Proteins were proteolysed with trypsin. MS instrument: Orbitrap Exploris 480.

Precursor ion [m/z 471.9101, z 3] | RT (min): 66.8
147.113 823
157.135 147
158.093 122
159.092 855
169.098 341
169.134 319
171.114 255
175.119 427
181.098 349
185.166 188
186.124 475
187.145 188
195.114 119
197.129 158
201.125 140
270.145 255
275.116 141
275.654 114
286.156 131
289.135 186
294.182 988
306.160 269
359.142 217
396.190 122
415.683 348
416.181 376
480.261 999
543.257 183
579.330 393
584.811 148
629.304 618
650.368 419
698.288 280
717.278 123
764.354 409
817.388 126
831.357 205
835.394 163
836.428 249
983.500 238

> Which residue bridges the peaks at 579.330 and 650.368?
The observed gap, 71.038, agrees with the residue mass of alanine (A), 71.037.

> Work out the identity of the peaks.
y1 147.113; imm W 159.092; int. AV 171.114; int. VW 286.156; y2 294.182; y3 480.261; y4 579.330; y9^2 584.811; y5 650.368; b7 764.354; b8-H2O 817.388; b8 835.394; y7 836.428; y8 983.500

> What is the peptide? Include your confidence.
SGTK[Carbamidomethyl]FGEAVWFK
Posterior probability: 90%
Alternative assignments: none